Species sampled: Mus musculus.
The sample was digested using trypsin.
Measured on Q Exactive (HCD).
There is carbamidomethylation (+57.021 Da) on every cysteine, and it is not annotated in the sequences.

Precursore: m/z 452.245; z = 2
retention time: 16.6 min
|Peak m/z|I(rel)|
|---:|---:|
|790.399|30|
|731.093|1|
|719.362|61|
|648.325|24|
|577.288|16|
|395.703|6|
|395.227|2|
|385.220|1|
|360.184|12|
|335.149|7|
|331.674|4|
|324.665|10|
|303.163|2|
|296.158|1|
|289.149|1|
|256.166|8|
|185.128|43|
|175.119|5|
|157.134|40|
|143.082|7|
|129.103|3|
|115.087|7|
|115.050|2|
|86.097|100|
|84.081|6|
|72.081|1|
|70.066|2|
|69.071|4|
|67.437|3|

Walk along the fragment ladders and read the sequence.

The neutral mass is 902.475 Da for the 2+ precursor at m/z 452.245.

y series from the C-terminal end, starting value H2O + H+ (19.018):
y1 175.119: +156.101 = R
y2 335.149: +160.030 = C(+57.02)
y(n) 577.288: +242.139 = possibly E + L/I, or K + N (order not shown)
y(n) 648.325: +71.037 = A
y(n) 719.362: +71.037 = A
y(n) 790.399: +71.037 = A
Last y -> MH+ (whole peptide): 113.08 = L/I

b series (read from the N-terminus; start 1.007, a proton):
b2 185.128: +184.121 = possibly A + L/I (order not shown)
b3 256.166: +71.038 = A

What the steps support is LAAA<gap 242.139>CR; they leave the rest open. L = Leu or Ile.

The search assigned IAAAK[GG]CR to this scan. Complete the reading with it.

The gap of 242.139 is K[GG], calculated 242.138.
Its calculated mass is 902.476 Da, and the precursor gives 902.475.

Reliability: confident
Peaks accounted for: 175.119 [y1], 335.149 [y2], 577.288 [y3], 648.325 [y4], 324.665 [y4++], 719.362 [y5], 360.184 [y5++], 790.399 [y6], 395.703 [y6++], 185.128 [b2], 256.166 [b3], 157.134 [a2], 115.087 [int AA-CO], 143.082 [int AA], 385.220 [int AAK[GG]], 86.097 [Imm-L/I]